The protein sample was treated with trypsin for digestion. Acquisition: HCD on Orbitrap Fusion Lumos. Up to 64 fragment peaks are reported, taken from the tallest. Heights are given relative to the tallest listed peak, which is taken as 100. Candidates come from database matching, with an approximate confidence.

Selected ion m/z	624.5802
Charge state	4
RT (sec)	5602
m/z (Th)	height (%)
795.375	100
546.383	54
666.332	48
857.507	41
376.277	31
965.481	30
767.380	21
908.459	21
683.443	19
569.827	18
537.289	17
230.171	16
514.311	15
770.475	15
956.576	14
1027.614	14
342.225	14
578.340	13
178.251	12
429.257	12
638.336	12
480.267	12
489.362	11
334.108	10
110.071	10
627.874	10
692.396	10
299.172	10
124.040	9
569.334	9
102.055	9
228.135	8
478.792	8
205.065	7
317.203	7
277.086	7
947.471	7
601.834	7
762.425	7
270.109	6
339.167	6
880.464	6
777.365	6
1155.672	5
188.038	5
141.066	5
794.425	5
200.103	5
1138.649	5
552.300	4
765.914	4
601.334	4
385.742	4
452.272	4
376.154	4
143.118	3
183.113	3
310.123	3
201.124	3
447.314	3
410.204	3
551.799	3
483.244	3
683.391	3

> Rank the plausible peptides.
1) [+229.1629]-SYGEELGM[+15.9949]EVQAVSSHGLK[+229.1629] [very high, 99%]

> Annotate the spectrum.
{"102.055": "immonium E", "110.071": "immonium H", "200.103": "int(QA)", "205.065": "int(GM[+15.9949])", "228.135": "int(VQ)", "230.171": "tag ion", "277.086": "int(M[+15.9949]E)", "299.172": "int(VQA)", "317.203": "b1", "334.108": "int(GM[+15.9949]E)", "342.225": "y4(2+)", "376.154": "int(M[+15.9949]EV)", "376.277": "y1", "385.742": "y5(2+)", "429.257": "y6(2+)", "452.272": "a2", "478.792": "y7(2+)", "480.267": "b2", "489.362": "y2", "514.311": "y8(2+)", "537.289": "b3", "546.383": "y3", "569.334": "y9-18(2+)", "569.827": "y9-17(2+)", "578.340": "y9(2+)", "627.874": "y10(2+)", "638.336": "a4", "666.332": "b4", "683.391": "y11-18(2+)", "683.443": "y4", "692.396": "y11(2+)", "762.425": "y13-64(2+)", "765.914": "y12(2+)", "767.380": "a5", "770.475": "y5", "777.365": "b5-18", "794.425": "y13(2+)", "795.375": "b5", "857.507": "y6", "880.464": "a6", "908.459": "b6", "947.471": "b7-18", "956.576": "y7", "965.481": "b7", "1027.614": "y8", "1138.649": "y9-17", "1155.672": "y9"}

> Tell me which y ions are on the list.
y1, y2, y3, y4, y5, y6, y7, y8, y9, y10, y11, y12 and y13.

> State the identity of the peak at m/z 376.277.
m/z 376.277 represents y1, namely the last residue (K), charge 1+.

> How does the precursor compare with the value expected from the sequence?
A theoretical m/z of 624.5768 puts the error at +5.5 ppm.